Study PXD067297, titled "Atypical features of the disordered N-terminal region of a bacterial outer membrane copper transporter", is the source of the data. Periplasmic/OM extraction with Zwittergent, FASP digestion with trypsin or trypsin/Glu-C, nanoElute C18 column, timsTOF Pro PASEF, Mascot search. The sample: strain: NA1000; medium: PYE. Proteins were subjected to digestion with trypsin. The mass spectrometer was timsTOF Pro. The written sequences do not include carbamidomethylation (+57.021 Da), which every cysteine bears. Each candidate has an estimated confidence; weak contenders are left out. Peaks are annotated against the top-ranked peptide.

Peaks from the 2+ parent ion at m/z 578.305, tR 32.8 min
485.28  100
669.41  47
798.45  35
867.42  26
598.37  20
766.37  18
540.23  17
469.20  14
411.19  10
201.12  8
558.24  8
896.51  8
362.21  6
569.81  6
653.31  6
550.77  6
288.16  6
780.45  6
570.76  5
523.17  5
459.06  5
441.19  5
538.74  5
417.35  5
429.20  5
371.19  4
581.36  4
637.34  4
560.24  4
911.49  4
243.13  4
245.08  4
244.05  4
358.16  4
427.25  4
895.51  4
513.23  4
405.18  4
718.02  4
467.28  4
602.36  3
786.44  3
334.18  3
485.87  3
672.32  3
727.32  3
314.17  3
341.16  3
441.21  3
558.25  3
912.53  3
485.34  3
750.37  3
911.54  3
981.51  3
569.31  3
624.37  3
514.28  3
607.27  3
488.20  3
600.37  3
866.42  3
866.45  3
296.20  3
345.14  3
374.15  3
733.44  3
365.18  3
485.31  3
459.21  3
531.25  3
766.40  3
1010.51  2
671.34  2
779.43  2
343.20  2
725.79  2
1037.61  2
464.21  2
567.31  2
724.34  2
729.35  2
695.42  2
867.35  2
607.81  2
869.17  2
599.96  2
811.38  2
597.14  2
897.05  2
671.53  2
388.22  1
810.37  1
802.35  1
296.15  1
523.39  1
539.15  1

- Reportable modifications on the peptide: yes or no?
  No, nothing to report.

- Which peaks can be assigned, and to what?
  * 243.13 = internal LE
* 245.08 = b2
* 314.17 = internal LEA
* 358.16 = b3
* 388.22 = y4
* 427.25 = internal LEAL
* 429.20 = internal DLEA
* 469.20 = b4-H2O
* 485.28 = y5
* 540.23 = b5-H2O
* 558.24 = b5
* 569.31 = precursor-H2O^2+
* 598.37 = y6
* 653.31 = b6-H2O
* 669.41 = y7
* 671.34 = b6
* 750.37 = b7-H2O
* 780.45 = y8-H2O
* 798.45 = y8
* 911.54 = y9

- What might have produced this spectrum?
  1. EDLEALPGVGR (confidence 99%)

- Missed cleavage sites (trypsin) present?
  No site was missed.

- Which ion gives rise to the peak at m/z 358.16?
  mz=358.16; ion=b3; description=the first 3 residues (EDL), charge 1+